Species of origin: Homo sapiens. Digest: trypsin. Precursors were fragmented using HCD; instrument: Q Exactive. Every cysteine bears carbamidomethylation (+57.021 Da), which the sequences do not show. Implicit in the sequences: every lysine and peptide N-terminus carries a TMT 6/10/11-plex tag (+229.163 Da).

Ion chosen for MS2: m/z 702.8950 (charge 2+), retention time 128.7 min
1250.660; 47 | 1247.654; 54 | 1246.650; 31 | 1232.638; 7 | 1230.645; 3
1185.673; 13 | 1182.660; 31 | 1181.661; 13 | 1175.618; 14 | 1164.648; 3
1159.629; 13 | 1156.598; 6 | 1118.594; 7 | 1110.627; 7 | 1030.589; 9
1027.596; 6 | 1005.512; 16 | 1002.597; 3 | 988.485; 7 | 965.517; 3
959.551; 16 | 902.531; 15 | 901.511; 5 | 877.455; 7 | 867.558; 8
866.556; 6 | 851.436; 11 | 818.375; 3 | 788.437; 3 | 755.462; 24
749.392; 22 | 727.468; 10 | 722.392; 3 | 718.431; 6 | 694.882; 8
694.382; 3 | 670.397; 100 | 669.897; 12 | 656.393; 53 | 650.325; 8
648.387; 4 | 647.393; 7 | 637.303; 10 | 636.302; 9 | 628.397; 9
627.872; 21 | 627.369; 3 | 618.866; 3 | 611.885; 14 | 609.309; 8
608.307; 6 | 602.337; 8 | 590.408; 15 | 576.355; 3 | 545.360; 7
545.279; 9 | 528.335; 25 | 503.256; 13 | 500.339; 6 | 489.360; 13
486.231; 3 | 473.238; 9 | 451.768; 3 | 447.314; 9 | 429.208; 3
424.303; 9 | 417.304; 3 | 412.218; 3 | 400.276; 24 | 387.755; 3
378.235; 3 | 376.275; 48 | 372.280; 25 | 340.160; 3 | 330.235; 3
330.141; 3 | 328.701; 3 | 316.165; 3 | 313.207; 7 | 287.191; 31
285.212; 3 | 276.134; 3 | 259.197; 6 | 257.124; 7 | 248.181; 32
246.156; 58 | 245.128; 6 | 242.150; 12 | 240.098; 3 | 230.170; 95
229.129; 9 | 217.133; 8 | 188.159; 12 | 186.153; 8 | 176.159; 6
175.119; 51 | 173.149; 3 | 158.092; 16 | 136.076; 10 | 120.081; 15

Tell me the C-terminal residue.
Arginine, i.e. R.

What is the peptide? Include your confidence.
GIQQVFGAEAR
Conf.: 0.99

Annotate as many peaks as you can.
175.119: y1, 246.156: y2, 503.256: y5, 650.325: y6, 749.392: y7, 877.455: y8, 1005.512: y9, 1118.594: y10, 287.191: b1, 400.276: b2, 528.335: b3, 656.393: b4, 755.462: b5, 902.531: b6, 959.551: b7, 1030.589: b8, 1159.629: b9, 158.092: y1-NH3, 229.129: y2-NH3, 429.208: y4-NH3, 486.231: y5-NH3, 988.485: y9-NH3, 259.197: a1, 372.280: a2, 500.339: a3, 628.397: a4, 727.468: a5, 1002.597: a8, 694.382: parent-NH3 2+, 276.134: FGA internal, 120.081: imm. F, 230.170: cleaved tag

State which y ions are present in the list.
y1, y2, y5, y6, y7, y8, y9 and y10.

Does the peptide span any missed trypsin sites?
No missed cleavages.

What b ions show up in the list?
b1, b2, b3, b4, b5, b6, b7, b8 and b9.

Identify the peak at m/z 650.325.
mz=650.325; ion=y6; description=the last 6 residues (FGAEAR), charge 1+